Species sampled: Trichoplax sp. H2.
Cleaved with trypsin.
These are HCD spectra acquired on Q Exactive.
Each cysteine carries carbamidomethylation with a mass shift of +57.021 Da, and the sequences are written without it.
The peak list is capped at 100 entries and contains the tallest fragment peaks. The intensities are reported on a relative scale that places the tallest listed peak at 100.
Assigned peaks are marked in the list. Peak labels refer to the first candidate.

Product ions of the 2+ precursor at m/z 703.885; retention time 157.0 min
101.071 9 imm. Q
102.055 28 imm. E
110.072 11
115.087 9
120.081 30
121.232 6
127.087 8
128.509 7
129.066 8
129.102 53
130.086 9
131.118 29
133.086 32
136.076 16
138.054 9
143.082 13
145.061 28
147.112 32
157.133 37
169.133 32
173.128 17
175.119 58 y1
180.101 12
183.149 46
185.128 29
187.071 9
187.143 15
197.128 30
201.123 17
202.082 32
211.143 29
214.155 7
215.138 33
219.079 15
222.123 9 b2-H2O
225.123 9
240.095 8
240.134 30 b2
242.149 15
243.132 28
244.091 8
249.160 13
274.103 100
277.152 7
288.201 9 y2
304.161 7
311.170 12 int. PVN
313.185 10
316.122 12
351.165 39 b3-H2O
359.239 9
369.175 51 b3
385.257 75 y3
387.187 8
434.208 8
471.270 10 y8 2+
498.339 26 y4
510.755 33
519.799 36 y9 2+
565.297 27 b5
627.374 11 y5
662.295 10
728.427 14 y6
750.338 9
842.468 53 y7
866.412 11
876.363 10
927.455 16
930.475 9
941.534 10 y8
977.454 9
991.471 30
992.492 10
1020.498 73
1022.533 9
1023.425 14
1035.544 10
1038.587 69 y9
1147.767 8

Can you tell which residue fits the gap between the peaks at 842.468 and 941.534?
Observed difference: 99.066. Matching residue: valine (V). Residue mass: 99.068.

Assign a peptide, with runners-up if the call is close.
{"(pyro)-QKEPVNTEIPLR": 0.99}

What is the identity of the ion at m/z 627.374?
The m/z 627.374 peak is y5, meaning the last 5 residues (EIPLR), charge 1+.

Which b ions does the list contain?
b2, b3 and b5.

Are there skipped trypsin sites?
1, after K2.